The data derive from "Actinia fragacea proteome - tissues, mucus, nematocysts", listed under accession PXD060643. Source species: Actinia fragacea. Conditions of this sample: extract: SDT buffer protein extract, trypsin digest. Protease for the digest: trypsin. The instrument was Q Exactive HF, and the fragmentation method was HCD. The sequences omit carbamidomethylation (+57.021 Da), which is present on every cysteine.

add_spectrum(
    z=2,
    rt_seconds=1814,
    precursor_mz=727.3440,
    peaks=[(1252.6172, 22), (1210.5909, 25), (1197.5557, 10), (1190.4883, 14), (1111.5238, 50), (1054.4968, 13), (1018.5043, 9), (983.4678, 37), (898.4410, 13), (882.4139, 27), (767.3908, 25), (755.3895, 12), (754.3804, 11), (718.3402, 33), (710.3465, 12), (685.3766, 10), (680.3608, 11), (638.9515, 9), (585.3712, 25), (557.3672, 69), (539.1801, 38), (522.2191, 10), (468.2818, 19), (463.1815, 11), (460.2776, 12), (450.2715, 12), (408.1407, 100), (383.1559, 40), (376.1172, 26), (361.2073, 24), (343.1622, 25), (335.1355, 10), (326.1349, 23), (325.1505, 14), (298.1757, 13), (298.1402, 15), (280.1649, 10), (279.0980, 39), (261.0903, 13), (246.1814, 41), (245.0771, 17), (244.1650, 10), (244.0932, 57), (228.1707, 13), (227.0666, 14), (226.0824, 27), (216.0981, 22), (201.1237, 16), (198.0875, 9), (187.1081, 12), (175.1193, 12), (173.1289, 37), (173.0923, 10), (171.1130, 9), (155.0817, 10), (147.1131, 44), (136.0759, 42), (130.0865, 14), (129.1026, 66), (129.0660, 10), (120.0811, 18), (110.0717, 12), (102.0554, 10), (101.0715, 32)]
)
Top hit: QDVGATDSGYVDVK (very high, 99%)
Molecular formula: C61H96N16O25 | Explained intensity: 53% | Backbone bonds with an ion: 11 of 13 | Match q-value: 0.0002 | From protein: Cathepsin L1-like (LOC116305713, A0A6P8J027) | Protein positions: 216-229
Peak annotations: a_1 at 101.0715, internal GA at 129.0660, y_1-H2O at 129.1026, y_1-NH3 at 130.0865, imm Y at 136.0759, y_1 at 147.1131, internal AT-H2O at 155.0817, internal AT at 173.0923, a_2 at 216.0981, b_2-H2O at 226.0824, b_2-NH3 at 227.0666, y_2-H2O at 228.1707, b_2 at 244.0932, y_2 at 246.1814, b_3-H2O at 325.1505, b_3-NH3 at 326.1349, b_3 at 343.1622, y_3 at 361.2073, b_4-NH3 at 383.1559, y_4 at 460.2776, y_6 at 680.3608, precursor-H2O^2 at 718.3402, y_7 at 767.3908, y_8 at 882.4139, y_9 at 983.4678, y_10 at 1054.4968, y_11 at 1111.5238, b_12-H2O at 1190.4883, y_12 at 1210.5909